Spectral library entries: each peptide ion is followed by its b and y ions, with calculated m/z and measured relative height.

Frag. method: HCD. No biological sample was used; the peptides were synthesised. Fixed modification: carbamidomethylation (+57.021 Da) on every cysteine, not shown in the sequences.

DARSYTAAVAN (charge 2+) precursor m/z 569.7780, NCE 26
133.061 7 y1
187.071 12 b2
204.098 10 y2
303.166 3 y3
383.180 7 b7++
418.698 42 b8++
468.233 20 b9++
503.751 4 b10++
593.268 2 b5
694.315 4 b6
765.353 19 b7
836.390 100 b8
935.458 43 b9
1006.495 9 b10

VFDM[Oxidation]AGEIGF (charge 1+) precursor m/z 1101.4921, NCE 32
166.086 3 y1
223.108 7 y2
247.144 16 b2
336.192 8 y3
362.171 100 b3
509.206 42 b4
522.256 1 y5
580.244 26 b5
637.265 23 b6
766.308 38 b7
879.392 3 b8

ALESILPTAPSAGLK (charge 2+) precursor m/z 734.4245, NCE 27
185.128 8 b2
314.171 5 b3
401.203 8 b4
421.243 3 y9++
477.785 2 y10++
514.287 12 b5
572.340 10 y6
627.371 6 b6
643.377 3 y7
744.425 3 y8
841.478 100 y9
954.562 41 y10
1067.646 5 y11
1154.678 6 y12
1283.721 2 y13

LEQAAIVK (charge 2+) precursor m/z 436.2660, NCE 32
147.113 33 y1
243.134 55 b2
246.181 62 y2
359.265 32 y3
371.193 8 b3
430.302 31 y4
442.230 4 b4
501.340 58 y5
513.267 18 b5
629.398 100 y6
758.441 76 y7